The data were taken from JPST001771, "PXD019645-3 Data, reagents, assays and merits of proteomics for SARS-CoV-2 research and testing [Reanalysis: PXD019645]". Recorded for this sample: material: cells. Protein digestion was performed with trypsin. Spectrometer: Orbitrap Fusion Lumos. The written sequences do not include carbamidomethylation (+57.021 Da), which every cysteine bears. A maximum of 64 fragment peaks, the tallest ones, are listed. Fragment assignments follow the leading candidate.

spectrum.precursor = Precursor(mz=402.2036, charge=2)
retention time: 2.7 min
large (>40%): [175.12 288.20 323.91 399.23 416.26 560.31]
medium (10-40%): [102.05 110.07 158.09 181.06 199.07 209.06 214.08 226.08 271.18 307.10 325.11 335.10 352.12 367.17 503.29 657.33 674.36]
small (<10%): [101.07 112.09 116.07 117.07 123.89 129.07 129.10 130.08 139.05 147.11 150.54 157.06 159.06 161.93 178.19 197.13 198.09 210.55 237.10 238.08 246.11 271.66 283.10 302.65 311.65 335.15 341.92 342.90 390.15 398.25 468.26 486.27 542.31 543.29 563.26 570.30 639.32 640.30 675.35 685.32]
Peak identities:
101.07	imm(Q)
102.05	a1
112.09	imm(R-17)
158.09	y1-17
175.12	y1
226.08	b2-18
271.18	y2-17
271.66	y5-18^2
283.10	b3-18
288.20	y2
398.25	y3-18
399.23	y3-17
416.26	y3
486.27	y4-17
503.29	y4
542.31	y5-18
543.29	y5-17
560.31	y5
657.33	y6-17
674.36	y6
Candidates:
1) ENGSQLR: 0.99
Precursor mass error: -0.8 ppm
Matched intensity: 52%
Measured neutral mass: 802.393 Da
Order not shown by the fragments: none